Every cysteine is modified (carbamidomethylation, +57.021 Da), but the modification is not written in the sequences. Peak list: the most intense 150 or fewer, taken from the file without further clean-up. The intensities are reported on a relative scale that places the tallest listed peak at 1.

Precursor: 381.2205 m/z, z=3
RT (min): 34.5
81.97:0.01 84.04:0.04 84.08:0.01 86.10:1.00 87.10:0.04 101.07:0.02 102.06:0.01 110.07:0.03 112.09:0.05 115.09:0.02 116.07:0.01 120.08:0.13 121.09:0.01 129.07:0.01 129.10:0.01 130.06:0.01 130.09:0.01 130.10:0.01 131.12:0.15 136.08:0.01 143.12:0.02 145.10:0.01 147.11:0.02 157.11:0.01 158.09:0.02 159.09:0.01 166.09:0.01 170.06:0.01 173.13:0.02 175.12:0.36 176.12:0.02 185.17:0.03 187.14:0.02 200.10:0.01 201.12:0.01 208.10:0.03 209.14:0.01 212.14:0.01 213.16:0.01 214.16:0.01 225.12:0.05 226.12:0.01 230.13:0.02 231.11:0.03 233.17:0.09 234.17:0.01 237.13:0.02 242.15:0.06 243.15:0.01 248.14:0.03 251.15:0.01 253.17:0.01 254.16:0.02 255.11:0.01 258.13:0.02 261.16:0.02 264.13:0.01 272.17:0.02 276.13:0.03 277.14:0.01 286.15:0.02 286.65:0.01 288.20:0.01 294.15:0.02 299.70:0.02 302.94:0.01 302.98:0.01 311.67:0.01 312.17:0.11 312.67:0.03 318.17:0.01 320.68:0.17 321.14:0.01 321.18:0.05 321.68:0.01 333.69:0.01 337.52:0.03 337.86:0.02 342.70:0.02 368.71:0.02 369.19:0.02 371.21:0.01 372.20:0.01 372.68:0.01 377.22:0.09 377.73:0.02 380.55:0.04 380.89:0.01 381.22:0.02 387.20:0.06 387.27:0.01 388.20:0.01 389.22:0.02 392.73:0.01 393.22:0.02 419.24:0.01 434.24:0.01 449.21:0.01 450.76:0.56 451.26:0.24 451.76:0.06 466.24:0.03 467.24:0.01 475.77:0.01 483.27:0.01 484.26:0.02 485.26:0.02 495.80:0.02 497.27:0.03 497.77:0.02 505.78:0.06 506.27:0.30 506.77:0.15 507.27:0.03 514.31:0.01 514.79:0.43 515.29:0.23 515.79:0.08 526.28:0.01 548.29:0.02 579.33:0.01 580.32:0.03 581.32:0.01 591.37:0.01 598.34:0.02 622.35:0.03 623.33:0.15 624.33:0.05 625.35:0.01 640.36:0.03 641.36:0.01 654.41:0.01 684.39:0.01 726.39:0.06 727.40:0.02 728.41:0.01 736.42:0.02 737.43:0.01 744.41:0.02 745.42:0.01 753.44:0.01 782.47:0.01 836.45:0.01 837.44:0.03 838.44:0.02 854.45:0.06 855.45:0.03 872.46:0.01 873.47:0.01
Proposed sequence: IQFLPRPDR (confident, 99%)
Modified residues: none | Monoisotopic mass: 1140.6404 Da | Precursor error: -0.6 ppm | Share of listed intensity explained: 77% | Bonds covered: 6 of 8 | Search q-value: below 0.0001 | Observed mass: 1140.640 Da
Ion assignments:
84.04,Q-NH3 immonium
86.10,L/I immonium
87.10,L/I immonium isotope
101.07,Q immonium
112.09,R-NH3 immonium
120.08,F immonium
121.09,F immonium isotope
157.11,y1-H2O
158.09,y1-NH3
175.12,y1
176.12,y1 isotope
214.16,a2
225.12,b2-NH3
233.17,internal-FL-CO
234.17,internal-FL-CO isotope
242.15,b2
243.15,b2 isotope
248.14,internal-QF-CO
254.16,internal-PR
261.16,internal-FL
276.13,internal-QF
311.67,y5-H2O++
312.17,y5-NH3++
312.67,y5-NH3++ isotope
320.68,y5++
321.18,y5++ isotope
321.68,y5++ 2nd isotope
368.71,y6-NH3++
371.21,b3-H2O
372.20,b3-NH3
377.22,y6++
381.22,p+++
387.20,y3
388.20,y3 isotope
389.22,b3
450.76,y7++
451.26,y7++ isotope
451.76,y7++ 2nd isotope
466.24,internal-PRPD
467.24,internal-PRPD isotope
505.78,y8-H2O++
506.27,y8-NH3++
506.77,y8-NH3++ isotope
507.27,y8-NH3++ 2nd isotope
514.31,internal-FLPR
514.79,y8++
515.29,y8++ isotope
515.79,y8++ 2nd isotope
622.35,y5-H2O
623.33,y5-NH3
624.33,y5-NH3 isotope
640.36,y5
641.36,y5 isotope
753.44,y6

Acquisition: In terms of species, the sample is from Frankia alni ACN14a. Digestion protease: trypsin. The peptides were measured on Q Exactive.